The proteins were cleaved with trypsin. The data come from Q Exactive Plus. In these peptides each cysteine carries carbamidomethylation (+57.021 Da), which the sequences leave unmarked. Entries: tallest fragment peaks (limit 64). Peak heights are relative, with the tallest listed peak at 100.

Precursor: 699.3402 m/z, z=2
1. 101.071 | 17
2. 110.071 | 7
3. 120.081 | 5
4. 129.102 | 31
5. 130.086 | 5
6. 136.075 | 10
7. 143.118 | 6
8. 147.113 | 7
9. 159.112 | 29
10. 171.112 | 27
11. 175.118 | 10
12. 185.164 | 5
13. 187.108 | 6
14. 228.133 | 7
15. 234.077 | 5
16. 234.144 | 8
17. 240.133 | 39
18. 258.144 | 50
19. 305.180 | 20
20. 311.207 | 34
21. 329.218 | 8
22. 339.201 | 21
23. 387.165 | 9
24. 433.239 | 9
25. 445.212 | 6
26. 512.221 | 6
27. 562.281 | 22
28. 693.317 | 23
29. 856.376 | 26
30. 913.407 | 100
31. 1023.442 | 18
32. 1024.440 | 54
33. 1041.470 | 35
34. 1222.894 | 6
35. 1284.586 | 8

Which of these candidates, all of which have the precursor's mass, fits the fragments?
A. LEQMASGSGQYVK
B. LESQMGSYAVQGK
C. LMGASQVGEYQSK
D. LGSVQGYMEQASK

The answer is D.

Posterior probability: 99%
Annotated peaks:
101.071	immonium Q
129.102	y1-H2O
130.086	y1-NH3
136.075	immonium Y
143.118	a2
147.113	y1
159.112	internal SV-CO
171.112	b2
187.108	internal SV
228.133	internal VQ
234.144	y2
240.133	b3-H2O
258.144	b3
305.180	y3
339.201	b4-H2O
433.239	y4
562.281	y5
693.317	y6
913.407	y8
1024.440	y9-NH3
1041.470	y9
1284.586	y12